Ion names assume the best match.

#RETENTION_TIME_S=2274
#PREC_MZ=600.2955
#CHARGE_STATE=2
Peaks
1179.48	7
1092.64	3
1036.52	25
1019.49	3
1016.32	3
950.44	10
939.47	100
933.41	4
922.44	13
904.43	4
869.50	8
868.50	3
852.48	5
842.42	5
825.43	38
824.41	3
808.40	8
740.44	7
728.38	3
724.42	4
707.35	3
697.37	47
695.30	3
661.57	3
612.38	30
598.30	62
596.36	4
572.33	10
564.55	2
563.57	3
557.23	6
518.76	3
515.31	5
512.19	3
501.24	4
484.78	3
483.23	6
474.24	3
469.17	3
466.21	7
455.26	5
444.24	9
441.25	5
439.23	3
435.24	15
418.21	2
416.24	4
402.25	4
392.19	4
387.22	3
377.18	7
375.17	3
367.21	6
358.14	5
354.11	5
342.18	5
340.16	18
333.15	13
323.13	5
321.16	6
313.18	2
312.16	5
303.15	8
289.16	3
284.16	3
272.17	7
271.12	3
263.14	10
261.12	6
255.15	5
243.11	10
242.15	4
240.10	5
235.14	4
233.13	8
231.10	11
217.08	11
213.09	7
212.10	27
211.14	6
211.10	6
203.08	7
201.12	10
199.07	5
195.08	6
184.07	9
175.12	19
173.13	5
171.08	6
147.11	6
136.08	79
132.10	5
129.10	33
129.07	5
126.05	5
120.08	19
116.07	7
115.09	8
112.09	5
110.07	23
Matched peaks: y1 +P = 116.07 | y2 +R = 272.17 | y3 +Y = 435.24 | y4 +Y = 598.30 | y5 +V = 697.37 | y6 +Q = 825.43 | y7 +N = 939.47 | y8 +P = 1036.52 | y8^2 = 518.76 | b2 +YP = 261.12 | b3 +N = 375.17 | y2-NH3 = 255.15 | y3-NH3 = 418.21 | y6-NH3 = 808.40 | y7-NH3 = 922.44 | y8-NH3 = 1019.49 | b3-NH3 = 358.14 | a2 = 233.13 | internal PN = 212.10 | internal VY-CO = 235.14 | internal NQ = 243.11 | internal VY = 263.14 | internal PNQ = 340.16 | internal NQV = 342.18 | internal PNQV = 439.23 | internal YYR = 483.23 | Imm-R-NH3 = 112.09 | Imm-Y = 136.08
Proposed peptide: YPNQVYYRP - 99%
Molecular formula: C57H78N14O15
Calculated monoisotopic mass: 1198.5771 Da
Source protein: Major prion protein (PRNP, P04156)
Protein positions: 157-165
Organism: Homo sapiens
Neutral mass: 1198.576 Da
Residues whose order the peaks leave open: none

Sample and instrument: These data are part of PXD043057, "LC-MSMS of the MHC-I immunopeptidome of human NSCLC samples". The sample was obtained from Homo sapiens. Recorded for this sample: material: lung tumor tissue; clinical group: non-small cell lung carcinoma; extract: MHC class I immunoprecipitation (W6/32), eluted peptides. The peptides were not produced by a protease digestion step. The instrument in this experiment was orbitrap.